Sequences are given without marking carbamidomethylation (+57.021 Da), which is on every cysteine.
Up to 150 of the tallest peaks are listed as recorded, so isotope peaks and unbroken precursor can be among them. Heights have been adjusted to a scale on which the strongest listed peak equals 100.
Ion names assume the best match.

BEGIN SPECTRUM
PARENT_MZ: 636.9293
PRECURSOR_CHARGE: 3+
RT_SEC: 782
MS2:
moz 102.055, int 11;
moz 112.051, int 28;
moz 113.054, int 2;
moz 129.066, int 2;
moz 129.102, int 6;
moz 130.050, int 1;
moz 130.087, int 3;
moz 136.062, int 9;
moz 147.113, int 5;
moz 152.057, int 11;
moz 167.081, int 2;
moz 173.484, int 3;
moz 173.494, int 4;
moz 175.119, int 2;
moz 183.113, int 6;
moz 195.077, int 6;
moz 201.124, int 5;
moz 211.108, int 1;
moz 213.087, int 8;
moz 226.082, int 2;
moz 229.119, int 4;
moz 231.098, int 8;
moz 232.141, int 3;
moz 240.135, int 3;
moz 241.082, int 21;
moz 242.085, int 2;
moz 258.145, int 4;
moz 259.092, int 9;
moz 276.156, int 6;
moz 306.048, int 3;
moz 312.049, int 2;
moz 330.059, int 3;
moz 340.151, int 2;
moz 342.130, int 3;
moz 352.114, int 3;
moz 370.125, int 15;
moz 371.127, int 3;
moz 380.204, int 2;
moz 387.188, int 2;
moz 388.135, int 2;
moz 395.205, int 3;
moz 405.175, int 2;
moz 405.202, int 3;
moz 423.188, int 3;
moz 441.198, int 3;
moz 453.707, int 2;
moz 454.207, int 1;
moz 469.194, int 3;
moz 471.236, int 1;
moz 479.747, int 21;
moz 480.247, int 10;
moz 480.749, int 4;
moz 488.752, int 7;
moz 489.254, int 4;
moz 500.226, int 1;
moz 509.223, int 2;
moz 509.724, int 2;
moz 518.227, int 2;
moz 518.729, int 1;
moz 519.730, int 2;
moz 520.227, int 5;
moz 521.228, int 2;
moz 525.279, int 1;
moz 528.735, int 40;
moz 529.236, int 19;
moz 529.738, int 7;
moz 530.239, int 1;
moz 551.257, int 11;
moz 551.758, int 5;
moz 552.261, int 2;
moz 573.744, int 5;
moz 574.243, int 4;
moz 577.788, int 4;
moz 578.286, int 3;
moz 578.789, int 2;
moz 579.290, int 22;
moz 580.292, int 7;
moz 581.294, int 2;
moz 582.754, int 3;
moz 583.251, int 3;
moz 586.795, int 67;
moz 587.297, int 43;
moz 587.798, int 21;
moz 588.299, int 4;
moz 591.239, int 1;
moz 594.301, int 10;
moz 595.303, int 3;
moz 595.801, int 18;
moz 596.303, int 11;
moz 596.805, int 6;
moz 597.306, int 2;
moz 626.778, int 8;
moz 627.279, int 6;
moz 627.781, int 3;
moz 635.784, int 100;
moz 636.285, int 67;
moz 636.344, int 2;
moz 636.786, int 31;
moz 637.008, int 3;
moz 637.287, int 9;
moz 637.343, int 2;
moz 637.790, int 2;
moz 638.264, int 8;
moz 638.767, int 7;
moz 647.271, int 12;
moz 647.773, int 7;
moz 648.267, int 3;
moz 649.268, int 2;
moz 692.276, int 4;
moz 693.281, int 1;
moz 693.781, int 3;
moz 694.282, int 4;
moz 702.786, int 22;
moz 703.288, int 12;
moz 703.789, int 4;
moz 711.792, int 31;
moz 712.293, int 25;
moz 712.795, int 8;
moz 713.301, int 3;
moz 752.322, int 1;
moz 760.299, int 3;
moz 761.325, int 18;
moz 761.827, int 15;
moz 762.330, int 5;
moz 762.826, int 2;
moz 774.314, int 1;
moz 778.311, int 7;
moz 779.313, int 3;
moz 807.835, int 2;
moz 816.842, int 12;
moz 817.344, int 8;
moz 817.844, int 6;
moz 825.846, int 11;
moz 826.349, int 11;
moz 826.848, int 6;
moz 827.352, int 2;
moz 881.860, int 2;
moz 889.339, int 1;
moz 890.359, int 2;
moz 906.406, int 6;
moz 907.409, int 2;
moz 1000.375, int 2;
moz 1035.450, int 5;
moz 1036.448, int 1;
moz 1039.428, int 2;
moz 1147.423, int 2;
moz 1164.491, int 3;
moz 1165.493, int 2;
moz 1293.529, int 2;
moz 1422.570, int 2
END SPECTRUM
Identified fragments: 147.113 [y1] | 276.156 [y2] | 405.202 [y3] | 520.227 [y4] | 778.311 [y6] | 906.406 [y7] | 453.707 [y7²⁺] | 1035.450 [y8] | 518.227 [y8²⁺] | 1164.491 [y9] | 582.754 [y9²⁺] | 1293.529 [y10] | 647.271 [y10²⁺] | 1422.570 [y11] | 711.792 [y11²⁺] | 761.325 [y12²⁺] | 825.846 [y13²⁺] | 259.092 [b2] | 388.135 [b3] | 129.102 [y1-H2O] | 130.087 [y1-NH3] | 258.145 [y2-H2O] | 387.188 [y3-H2O] | 760.299 [y6-H2O] | 509.223 [y8-H2O²⁺] | 573.744 [y9-H2O²⁺] | 702.786 [y11-H2O²⁺] | 752.322 [y12-H2O²⁺] | 816.842 [y13-H2O²⁺] | 881.860 [y14-NH3²⁺] | 241.082 [b2-H2O] | 370.125 [b3-H2O] | 469.194 [b4-H2O] | 102.055 [a1] | 231.098 [a2] | 242.085 [b2-H2O M+1] | 371.127 [b3-H2O M+1] | 454.207 [y7²⁺ M+1] | 509.724 [y8-H2O²⁺ M+1] | 518.729 [y8²⁺ M+1] | 521.228 [y4 M+1] | 574.243 [y9-H2O²⁺ M+1] | 583.251 [y9²⁺ M+1] | 647.773 [y10²⁺ M+1] | 703.288 [y11-H2O²⁺ M+1] | 703.789 [y11-H2O²⁺ M+2] | 712.293 [y11²⁺ M+1] | 712.795 [y11²⁺ M+2] | 713.301 [y11²⁺ M+3] | 761.827 [y12²⁺ M+1] | 762.330 [y12²⁺ M+2] | 762.826 [y12²⁺ M+3] | 779.313 [y6 M+1] | 817.344 [y13-H2O²⁺ M+1] | 817.844 [y13-H2O²⁺ M+2] | 826.349 [y13²⁺ M+1] | 826.848 [y13²⁺ M+2] | 827.352 [y13²⁺ M+3] | 907.409 [y7 M+1] | 1036.448 [y8 M+1] | 1165.493 [y9 M+1]
Possible peptides: {"EEEVEEEEKEEDEEK": "confident, 99%"}
Monoisotopic mass: 1907.7644 Da
Error: +0.9 ppm
Intensity explained: 34%
Backbone bonds with an ion: 12 of 14
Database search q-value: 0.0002
Species: Homo sapiens
Measured neutral mass: 1907.766 Da
Order not shown by the fragments: none

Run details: Biological source: Homo sapiens. The sample: strain: SH-SY5Y; material: conditioned culture medium (secretome); genotype: wild type; medium: serum-free RPMI. Proteins were digested with trypsin. Instrument: Orbitrap Fusion, HCD.